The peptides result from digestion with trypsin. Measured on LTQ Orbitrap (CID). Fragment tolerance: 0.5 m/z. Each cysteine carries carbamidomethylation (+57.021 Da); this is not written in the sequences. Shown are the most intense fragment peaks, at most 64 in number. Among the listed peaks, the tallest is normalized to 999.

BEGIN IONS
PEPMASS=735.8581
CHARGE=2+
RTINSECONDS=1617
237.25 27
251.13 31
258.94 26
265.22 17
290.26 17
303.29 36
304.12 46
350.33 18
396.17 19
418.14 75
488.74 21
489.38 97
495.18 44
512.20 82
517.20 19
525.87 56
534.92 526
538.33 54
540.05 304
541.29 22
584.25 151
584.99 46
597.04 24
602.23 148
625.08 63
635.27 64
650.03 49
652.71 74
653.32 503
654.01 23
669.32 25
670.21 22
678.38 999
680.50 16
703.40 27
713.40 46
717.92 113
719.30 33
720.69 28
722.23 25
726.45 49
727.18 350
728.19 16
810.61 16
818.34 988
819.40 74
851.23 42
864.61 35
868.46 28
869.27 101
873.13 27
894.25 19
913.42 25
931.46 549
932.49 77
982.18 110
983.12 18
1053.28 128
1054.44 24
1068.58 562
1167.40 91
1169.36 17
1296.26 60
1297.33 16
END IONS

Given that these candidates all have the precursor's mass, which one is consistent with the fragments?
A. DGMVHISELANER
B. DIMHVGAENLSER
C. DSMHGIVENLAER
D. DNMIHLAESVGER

Answer: A

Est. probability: 0.99
Ion assignments: 418.14 (y(3)); 489.38 (y(4)); 512.20 (a(5)); 534.92 (y(9)++); 540.05 (b(5)); 602.23 (y(5)); 635.27 (b(6)-H2O); 650.03 (y(11)++); 653.32 (b(6)); 678.38 (y(12)++); 713.40 (y(6)-H2O); 722.23 (b(7)-H2O); 727.18 (precursor-H2O++); 818.34 (y(7)); 819.40 (y(7) M+1); 851.23 (b(8)-H2O); 869.27 (b(8)); 913.42 (y(8)-H2O); 931.46 (y(8)); 932.49 (y(8) M+1); 982.18 (b(9)); 983.12 (b(9) M+1); 1053.28 (b(10)); 1054.44 (b(10) M+1); 1068.58 (y(9)); 1167.40 (b(11) or y(10))